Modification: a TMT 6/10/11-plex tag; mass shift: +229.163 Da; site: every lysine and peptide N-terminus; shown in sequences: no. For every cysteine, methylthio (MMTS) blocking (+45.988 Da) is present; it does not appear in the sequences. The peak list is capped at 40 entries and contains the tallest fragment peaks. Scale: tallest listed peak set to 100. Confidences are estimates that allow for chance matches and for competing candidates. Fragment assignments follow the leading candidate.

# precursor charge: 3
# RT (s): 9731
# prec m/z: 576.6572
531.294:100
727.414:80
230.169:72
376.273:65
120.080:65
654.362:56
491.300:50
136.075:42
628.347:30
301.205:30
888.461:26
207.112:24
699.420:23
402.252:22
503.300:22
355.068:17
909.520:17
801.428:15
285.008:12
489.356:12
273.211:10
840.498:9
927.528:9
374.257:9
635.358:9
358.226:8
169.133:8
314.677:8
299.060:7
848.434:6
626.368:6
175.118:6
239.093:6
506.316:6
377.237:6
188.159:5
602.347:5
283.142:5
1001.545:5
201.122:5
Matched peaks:
m/z 376.273: y1 +K
m/z 491.300: y2 +D
m/z 654.362: y3 +Y
m/z 801.428: y4 +F
m/z 888.461: y5 +S
m/z 1001.545: y6 +I
m/z 301.205: b1 +A
m/z 402.252: b2 +T
m/z 531.294: b3 +E
m/z 628.347: b4 +P
m/z 727.414: b5 +V
m/z 840.498: b6 +I
m/z 927.528: b7 +S
m/z 909.520: b7-18
m/z 273.211: a1
m/z 374.257: a2
m/z 503.300: a3
m/z 699.420: a5
m/z 201.122: internal-IS
m/z 120.080: imm. F
m/z 136.075: imm. Y
m/z 230.169: intact tag
Peptide candidates:
1. ATEPVISFYDK, 99%
Mods: only the fixed ones; Theoretical neutral mass: 1726.9547 Da; Error: -2.9 ppm; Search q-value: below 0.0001; Observed mass: 1726.950 Da

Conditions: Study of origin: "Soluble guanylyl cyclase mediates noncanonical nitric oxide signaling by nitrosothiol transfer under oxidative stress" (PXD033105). Species listed for the study: Mus musculus and Rattus norvegicus. Digestion enzyme: trypsin. Source instrument: Q Exactive HF.